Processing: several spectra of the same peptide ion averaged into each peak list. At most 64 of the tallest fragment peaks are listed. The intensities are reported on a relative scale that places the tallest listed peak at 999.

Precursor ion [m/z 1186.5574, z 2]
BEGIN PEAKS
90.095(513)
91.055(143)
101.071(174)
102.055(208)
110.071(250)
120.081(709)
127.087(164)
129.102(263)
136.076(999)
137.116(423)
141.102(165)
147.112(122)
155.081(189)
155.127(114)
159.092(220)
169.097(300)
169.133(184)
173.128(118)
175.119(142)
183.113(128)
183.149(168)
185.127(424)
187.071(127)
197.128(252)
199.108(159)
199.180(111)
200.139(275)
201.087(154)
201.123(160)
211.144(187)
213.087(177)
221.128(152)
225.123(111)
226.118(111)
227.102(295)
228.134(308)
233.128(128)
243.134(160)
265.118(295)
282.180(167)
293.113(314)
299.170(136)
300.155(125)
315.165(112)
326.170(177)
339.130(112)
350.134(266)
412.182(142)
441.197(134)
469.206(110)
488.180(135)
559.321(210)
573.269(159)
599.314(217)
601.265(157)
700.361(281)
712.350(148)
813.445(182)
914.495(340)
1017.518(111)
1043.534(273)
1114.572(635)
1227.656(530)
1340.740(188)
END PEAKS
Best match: YEGFGPN(deam)GSMIIAETLTSNVN(deam)R, 35%; alternatively YEGFGPN(deam)GSMIIAETLTSN(deam)VNR, 10%; alternatively YEGFGPNGSMIIAETLTSN(deam)VN(deam)R, 5%
The peaks do not settle the modification site.
Peak assignments, assuming the first:
BEGIN PEAKS
90.095(513) <?>
91.055(143) <?>
101.071(174) <?>
102.055(208) <immonium E>
110.071(250) <?>
120.081(709) <immonium F>
127.087(164) <?>
129.102(263) <?>
136.076(999) <immonium Y>
137.116(423) <?>
141.102(165) <?>
147.112(122) <?>
155.081(189) <?>
155.127(114) <?>
159.092(220) <?>
169.097(300) <?>
169.133(184) <?>
173.128(118) <?>
175.119(142) <y1>
183.113(128) <?>
183.149(168) <?>
185.127(424) <?>
187.071(127) <?>
197.128(252) <?>
199.108(159) <?>
199.180(111) <?>
200.139(275) <?>
201.087(154) <?>
201.123(160) <?>
211.144(187) <?>
213.087(177) <?>
221.128(152) <?>
225.123(111) <?>
226.118(111) <?>
227.102(295) <?>
228.134(308) <?>
233.128(128) <?>
243.134(160) <?>
265.118(295) <a2>
282.180(167) <?>
293.113(314) <b2>
299.170(136) <?>
300.155(125) <?>
315.165(112) <?>
326.170(177) <?>
339.130(112) <?>
350.134(266) <b3>
412.182(142) <?>
441.197(134) <?>
469.206(110) <?>
488.180(135) <int(PN(deam)GSM)>
559.321(210) <?>
573.269(159) <y5-17>
599.314(217) <?>
601.265(157) <int(PN(deam)GSMI)>
700.361(281) <?>
712.350(148) <?>
813.445(182) <?>
914.495(340) <?>
1017.518(111) <y9-17>
1043.534(273) <?>
1114.572(635) <?>
1227.656(530) <?>
1340.740(188) <?>
END PEAKS

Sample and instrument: The material is from Escherichia coli. Precursor fragmentation: HCD.